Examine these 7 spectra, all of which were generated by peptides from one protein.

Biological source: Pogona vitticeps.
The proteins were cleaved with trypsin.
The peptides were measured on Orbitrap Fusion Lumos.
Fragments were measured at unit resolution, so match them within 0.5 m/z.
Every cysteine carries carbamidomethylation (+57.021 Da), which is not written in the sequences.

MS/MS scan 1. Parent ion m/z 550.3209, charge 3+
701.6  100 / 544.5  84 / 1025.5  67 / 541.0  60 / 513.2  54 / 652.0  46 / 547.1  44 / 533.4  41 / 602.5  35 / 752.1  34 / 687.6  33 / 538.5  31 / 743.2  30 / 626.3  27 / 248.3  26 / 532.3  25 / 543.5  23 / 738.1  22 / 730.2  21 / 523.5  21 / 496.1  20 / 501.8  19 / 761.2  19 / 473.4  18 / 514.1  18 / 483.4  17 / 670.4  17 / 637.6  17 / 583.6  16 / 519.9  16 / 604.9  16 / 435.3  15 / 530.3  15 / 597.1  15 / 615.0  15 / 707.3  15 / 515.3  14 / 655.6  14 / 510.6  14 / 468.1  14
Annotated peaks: y2 = 248.3, b12^3 = 468.1, y8^2 = 483.4, b13^3 = 501.8, precursor-18^3 = 544.5, y10^2 or y5 = 583.6, b10^2 = 602.5, b11^2 = 652.0, b12^2 = 701.6, y13-18^2 = 738.1, b13-18^2 = 743.2, b13^2 = 752.1
Matches:
* RVVELSPERHVVTK: 0.95

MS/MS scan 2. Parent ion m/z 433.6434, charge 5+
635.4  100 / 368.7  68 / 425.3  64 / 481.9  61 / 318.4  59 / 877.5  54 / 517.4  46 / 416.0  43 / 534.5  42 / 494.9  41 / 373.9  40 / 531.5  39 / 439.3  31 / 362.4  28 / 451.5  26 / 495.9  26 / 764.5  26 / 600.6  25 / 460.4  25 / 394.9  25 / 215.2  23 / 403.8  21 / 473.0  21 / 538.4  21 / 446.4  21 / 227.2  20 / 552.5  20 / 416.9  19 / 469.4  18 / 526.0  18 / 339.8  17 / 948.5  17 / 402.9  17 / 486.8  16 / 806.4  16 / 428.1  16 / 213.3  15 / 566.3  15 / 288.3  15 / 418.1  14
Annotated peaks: y3^2 = 213.3, y2 = 288.3, y5^2 = 318.4, y9^3 = 368.7, b7^2 = 403.8, y11^3 = 416.0, y3 = 425.3, y7^2 = 439.3, b8^2 = 460.4, b9-18^2 = 486.8, b10^2 = 531.5, y4 = 538.4, y9^2 = 552.5, y5 = 635.4, y6 = 764.5, b7 = 806.4, y7 = 877.5
Matches:
* GTYRAKEIAAPELEPLHLR: 0.99

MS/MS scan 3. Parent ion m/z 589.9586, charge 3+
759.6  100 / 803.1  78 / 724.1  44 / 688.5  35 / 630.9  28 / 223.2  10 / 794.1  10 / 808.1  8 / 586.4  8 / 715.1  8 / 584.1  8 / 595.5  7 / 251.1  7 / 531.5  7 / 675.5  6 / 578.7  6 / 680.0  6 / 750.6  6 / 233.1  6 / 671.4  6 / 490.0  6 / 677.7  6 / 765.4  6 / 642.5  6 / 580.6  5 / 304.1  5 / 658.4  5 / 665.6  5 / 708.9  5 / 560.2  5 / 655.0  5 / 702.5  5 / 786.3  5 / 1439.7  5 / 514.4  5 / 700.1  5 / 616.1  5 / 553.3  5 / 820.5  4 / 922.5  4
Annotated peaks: a2 = 223.2, b2-18 = 233.1, b2 = 251.1, b3-18 = 304.1, y9^2 = 531.5, precursor-18^3 = 584.1, y10-18^2 = 586.4, y10^2 = 595.5, y11^2 = 630.9, y5-17 = 658.4, y5 = 675.5, y12^2 = 688.5, y13^2 = 724.1, y14^2 = 759.6, y15-18^2 = 794.1, y15^2 = 803.1
Matches:
* YSAADAQVTADESKRR: 0.99

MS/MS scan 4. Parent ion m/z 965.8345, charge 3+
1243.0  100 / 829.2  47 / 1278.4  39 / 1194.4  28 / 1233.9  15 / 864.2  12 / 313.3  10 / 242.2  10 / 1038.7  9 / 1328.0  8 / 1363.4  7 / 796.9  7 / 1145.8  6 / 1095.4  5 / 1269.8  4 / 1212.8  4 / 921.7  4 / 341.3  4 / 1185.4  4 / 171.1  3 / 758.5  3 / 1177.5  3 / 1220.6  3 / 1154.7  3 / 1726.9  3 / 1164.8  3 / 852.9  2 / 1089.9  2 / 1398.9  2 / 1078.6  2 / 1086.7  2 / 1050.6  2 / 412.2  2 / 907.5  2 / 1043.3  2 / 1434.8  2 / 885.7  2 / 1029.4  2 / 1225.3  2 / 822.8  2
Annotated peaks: b2 = 171.1, b3 = 242.2, a4 = 313.3, b4 = 341.3, b5 = 412.2, y20^3 = 829.2, y13^2 = 864.2, y14^2 = 921.7, y16-18^2 = 1029.4, y16^2 = 1038.7, y17^2 = 1095.4, y18^2 = 1145.8, y9 = 1177.5, y19^2 = 1194.4, b21^2 = 1212.8, y20-18^2 or y20-17^2 = 1233.9, y20^2 = 1243.0, y21^2 = 1278.4, y22^2 = 1328.0, y23^2 = 1363.4, y24^2 = 1398.9, y11 = 1434.8, y13 = 1726.9
Matches:
* VAAVAPPTLYADYEKEYEREQALIR: 0.99

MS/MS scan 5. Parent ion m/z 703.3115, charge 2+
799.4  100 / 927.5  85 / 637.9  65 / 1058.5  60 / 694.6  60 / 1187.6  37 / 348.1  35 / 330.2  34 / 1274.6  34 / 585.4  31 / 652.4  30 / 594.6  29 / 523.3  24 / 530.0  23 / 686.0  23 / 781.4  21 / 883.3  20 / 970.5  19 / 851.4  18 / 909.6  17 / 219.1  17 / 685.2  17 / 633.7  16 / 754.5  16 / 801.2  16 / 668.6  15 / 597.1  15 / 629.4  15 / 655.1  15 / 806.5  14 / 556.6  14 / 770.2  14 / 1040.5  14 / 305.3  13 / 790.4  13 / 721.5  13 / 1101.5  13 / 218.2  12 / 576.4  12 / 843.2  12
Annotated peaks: y2 = 218.2, b2 = 219.1, y3 = 305.3, b3-18 = 330.2, b3 = 348.1, y5 = 523.3, y9^2 = 530.0, y10-18^2 = 585.4, y11^2 = 637.9, y6 = 652.4, precursor-18^2 = 694.6, b6 = 754.5, y7-18 = 781.4, y7 = 799.4, b7 = 883.3, y8 = 927.5, b8 = 970.5, y9-18 = 1040.5, y9 = 1058.5, b9 = 1101.5, y10 = 1187.6, y11 = 1274.6
Matches:
* MSEMKFESMSAK: 0.99

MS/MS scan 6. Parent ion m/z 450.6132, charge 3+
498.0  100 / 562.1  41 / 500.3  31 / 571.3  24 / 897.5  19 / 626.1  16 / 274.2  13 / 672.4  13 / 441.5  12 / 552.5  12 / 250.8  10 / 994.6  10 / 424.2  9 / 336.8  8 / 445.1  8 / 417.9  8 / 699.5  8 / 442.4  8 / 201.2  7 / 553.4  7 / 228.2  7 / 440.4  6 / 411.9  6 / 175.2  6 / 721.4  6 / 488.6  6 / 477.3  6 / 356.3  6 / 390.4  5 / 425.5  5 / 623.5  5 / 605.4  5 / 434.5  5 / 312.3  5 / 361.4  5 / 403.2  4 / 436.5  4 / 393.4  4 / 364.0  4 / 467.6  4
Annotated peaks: y1 = 175.2, b2 = 228.2, y4^2 = 250.8, y2 = 274.2, b3 = 356.3, b7^2 = 390.4, y3 = 403.2, y8-18^2 = 440.4, y9^2 = 498.0, y4 = 500.3, y10^2 = 562.1, y5 = 571.3, y11^2 = 626.1, y6 = 699.5, y8 = 897.5, y9 = 994.6
Matches:
* VKKPPTKAPEVR: 0.99

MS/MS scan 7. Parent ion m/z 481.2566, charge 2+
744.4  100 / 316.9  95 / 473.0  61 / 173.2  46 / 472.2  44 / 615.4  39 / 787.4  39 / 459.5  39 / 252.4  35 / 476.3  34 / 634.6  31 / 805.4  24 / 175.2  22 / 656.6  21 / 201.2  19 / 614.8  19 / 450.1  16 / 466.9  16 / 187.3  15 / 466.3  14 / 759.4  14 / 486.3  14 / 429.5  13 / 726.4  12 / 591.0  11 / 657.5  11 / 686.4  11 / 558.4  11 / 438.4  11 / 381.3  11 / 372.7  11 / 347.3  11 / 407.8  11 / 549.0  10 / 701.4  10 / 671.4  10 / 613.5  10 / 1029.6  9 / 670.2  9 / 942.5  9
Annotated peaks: a2 = 173.2, y1 = 175.2, b2 = 201.2, y4^2 = 252.4, y5^2 = 316.9, y3 = 347.3, y6^2 = 381.3, b4 = 459.5, precursor-18^2 = 472.2, y4-17 = 486.3, b5 = 615.4, b6 = 686.4, y6-17 = 744.4, b7 = 787.4
Matches:
* SLEERATR: 0.98

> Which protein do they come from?
Titin (TTN, A0ABM5EUM0).